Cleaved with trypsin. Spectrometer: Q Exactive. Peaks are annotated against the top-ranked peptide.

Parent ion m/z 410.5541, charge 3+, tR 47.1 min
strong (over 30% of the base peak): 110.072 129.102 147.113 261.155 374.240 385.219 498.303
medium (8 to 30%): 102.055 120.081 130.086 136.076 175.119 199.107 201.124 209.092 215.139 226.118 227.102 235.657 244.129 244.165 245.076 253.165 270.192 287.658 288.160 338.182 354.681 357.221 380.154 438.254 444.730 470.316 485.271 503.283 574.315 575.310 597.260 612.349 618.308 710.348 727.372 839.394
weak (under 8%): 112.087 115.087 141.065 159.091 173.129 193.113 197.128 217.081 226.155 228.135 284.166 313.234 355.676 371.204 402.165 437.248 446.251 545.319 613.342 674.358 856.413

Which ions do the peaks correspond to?
129.102 is y1-H2O, 385.219 is b3, 261.155 is y2, 498.303 is b4, 147.113 is y1, 374.240 is y3, 102.055 is immonium E, 130.086 is y1-NH3, 727.372 is b6, 612.349 is b5, 244.129 is y2-NH3, 253.165 is b2-NH3, 618.308 is y5, 710.348 is b6-NH3, 503.283 is y4, 485.271 is y4-H2O, 245.076 is internal DE, 357.221 is a3, 839.394 is b7-NH3, 270.192 is b2, 228.135 is internal LN, 193.113 is b3(2+), 217.081 is internal DE-CO, 355.676 is b6-NH3(2+), 856.413 is b7, 112.087 is immonium R-NH3

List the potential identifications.
LRDLNDEINK
Est. probability: 99%
Other contenders: n/a